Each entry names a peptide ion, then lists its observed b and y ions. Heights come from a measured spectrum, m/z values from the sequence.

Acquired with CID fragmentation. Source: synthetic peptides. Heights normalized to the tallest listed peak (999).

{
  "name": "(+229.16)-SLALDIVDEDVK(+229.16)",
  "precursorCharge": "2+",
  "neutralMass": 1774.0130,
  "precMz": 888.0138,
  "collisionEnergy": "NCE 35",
  "msms": [[317.202, 93, "b1"], [376.276, 340, "y1"], [430.286, 134, "b2"], [475.344, 741, "y2"], [501.323, 309, "b3"], [523.800, 21, "y7 2+"], [590.371, 144, "y3"], [614.407, 216, "b4"], [673.374, 21, "y10 2+"], [719.414, 443, "y4"], [729.434, 999, "b5"], [834.441, 402, "y5"], [842.518, 412, "b6"], [933.509, 319, "y6"], [941.587, 155, "b7"], [1046.593, 577, "y7"], [1056.614, 474, "b8"], [1161.620, 299, "y8"], [1185.656, 103, "b9"], [1274.704, 165, "y9"], [1300.683, 649, "b10"], [1345.741, 175, "y10"], [1399.752, 237, "b11"], [1458.825, 72, "y11"]]
}

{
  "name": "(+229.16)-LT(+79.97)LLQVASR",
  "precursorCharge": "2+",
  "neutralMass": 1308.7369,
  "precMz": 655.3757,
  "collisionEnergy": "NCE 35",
  "msms": [[262.151, 40, "y2"], [333.188, 30, "y3"], [343.254, 90, "b1"], [432.257, 120, "y4"], [524.268, 130, "b2"], [560.315, 170, "y5"], [637.352, 110, "b3"], [673.399, 190, "y6"], [750.436, 120, "b4"], [786.483, 999, "y7"], [878.495, 100, "b5"], [967.497, 20, "y8"], [977.563, 50, "b6"], [1048.600, 50, "b7"], [1135.633, 20, "b8"]]
}

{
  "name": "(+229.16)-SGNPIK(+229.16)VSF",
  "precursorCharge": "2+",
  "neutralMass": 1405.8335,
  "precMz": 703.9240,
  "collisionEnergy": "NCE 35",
  "msms": [[317.202, 60, "b1"], [374.224, 40, "b2"], [460.294, 100, "y6 2+"], [488.267, 330, "b3"], [528.334, 999, "b6 2+"], [577.869, 889, "b7 2+"], [585.319, 70, "b4"], [621.385, 500, "b8 2+"], [698.403, 30, "b5"], [709.445, 70, "y4"], [822.529, 30, "y5"], [919.581, 440, "y6"], [1033.624, 40, "y7"], [1090.646, 80, "y8"]]
}

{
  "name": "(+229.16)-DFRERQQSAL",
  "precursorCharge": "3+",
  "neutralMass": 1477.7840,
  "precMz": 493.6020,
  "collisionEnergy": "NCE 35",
  "msms": [[345.197, 380, "b1"], [389.208, 10, "b4 2+"], [467.259, 10, "b5 2+"], [531.288, 10, "b6 2+"], [567.804, 999, "y9 2+"], [674.352, 10, "b9 2+"], [702.389, 10, "y6"]]
}

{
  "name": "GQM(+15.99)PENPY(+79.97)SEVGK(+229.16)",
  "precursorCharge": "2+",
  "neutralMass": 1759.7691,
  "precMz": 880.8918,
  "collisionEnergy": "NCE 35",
  "msms": [[333.123, 130, "b3"], [376.276, 50, "y1"], [430.175, 10, "b4"], [433.297, 190, "y2"], [496.239, 10, "y6 2+"], [532.366, 100, "y3"], [544.765, 30, "y7 2+"], [559.218, 70, "b5"], [601.786, 30, "y8 2+"], [661.408, 60, "y4"], [666.308, 20, "y9 2+"], [673.261, 230, "b6"], [714.834, 729, "y10 2+"], [748.440, 90, "y5"], [770.314, 30, "b7"], [788.352, 410, "y11 2+"], [852.381, 40, "y12 2+"], [991.470, 50, "y6"], [1013.343, 60, "b8"], [1088.523, 999, "y7"], [1100.375, 20, "b9"], [1202.566, 230, "y8"], [1229.418, 40, "b10"], [1328.486, 70, "b11"], [1331.608, 30, "y9"], [1385.508, 30, "b12"], [1428.661, 380, "y10"]]
}

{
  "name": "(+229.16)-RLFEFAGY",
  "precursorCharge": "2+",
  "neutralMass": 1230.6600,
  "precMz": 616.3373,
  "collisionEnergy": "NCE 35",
  "msms": [[182.081, 80, "y1"], [239.103, 150, "y2"], [310.140, 80, "y3"], [386.271, 100, "b1"], [388.237, 679, "b4 2+"], [457.208, 50, "y4"], [461.771, 390, "b5 2+"], [497.290, 569, "b6 2+"], [499.355, 50, "b2"], [525.800, 999, "b7 2+"], [586.251, 70, "y5"], [646.424, 70, "b3"], [733.319, 20, "y6"], [775.466, 170, "b4"], [846.403, 50, "y7"], [922.535, 190, "b5"], [993.572, 220, "b6"], [1050.593, 160, "b7"]]
}

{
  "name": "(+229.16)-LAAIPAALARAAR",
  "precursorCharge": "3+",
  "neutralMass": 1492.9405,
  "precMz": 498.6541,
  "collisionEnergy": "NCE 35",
  "msms": [[175.119, 147, "y1"], [246.156, 15, "y2"], [272.669, 29, "y5 2+"], [317.193, 88, "y3"], [329.211, 59, "y6 2+"], [343.254, 176, "b1"], [364.730, 44, "y7 2+"], [400.248, 15, "y8 2+"], [414.291, 176, "b2"], [448.775, 485, "y9 2+"], [473.294, 29, "y4"], [485.328, 661, "b3"], [505.317, 59, "y10 2+"], [540.835, 220, "y11 2+"], [544.331, 59, "y5"], [576.354, 441, "y12 2+"], [589.385, 147, "b10 2+"], [598.413, 999, "b4"], [624.903, 118, "b11 2+"], [657.415, 44, "y6"], [660.422, 749, "b12 2+"], [728.453, 29, "y7"], [766.502, 88, "b6"], [799.490, 29, "y8"], [837.540, 147, "b7"], [896.542, 147, "y9"]]
}

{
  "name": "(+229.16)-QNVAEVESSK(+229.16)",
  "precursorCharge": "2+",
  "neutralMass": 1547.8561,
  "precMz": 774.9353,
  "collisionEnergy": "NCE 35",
  "msms": [[358.229, 283, "b1"], [376.276, 419, "y1"], [463.308, 270, "y2"], [472.272, 500, "b2"], [489.769, 81, "y7 2+"], [550.340, 783, "y3"], [571.340, 580, "b3"], [596.325, 40, "y9 2+"], [642.377, 580, "b4"], [679.382, 648, "y4"], [778.451, 40, "y5"], [870.488, 472, "b6"], [907.493, 351, "y6"], [978.531, 999, "y7"], [999.531, 621, "b7"], [1077.599, 189, "y8"], [1086.563, 189, "b8"], [1173.595, 203, "b9"], [1191.642, 567, "y9"]]
}

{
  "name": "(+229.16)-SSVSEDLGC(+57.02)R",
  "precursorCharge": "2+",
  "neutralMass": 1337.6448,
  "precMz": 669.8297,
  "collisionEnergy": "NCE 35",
  "msms": [[317.202, 40, "b1"], [375.166, 40, "y6 2+"], [392.171, 20, "y3"], [404.234, 50, "b2"], [503.303, 80, "b3"], [505.255, 989, "y4"], [590.335, 50, "b4"], [620.282, 100, "y5"], [719.377, 100, "b5"], [749.325, 10, "y6"], [834.404, 999, "b6"], [836.357, 90, "y7"], [935.425, 30, "y8"], [947.488, 80, "b7"], [1004.510, 60, "b8"], [1022.457, 60, "y9"], [1164.540, 40, "b9"]]
}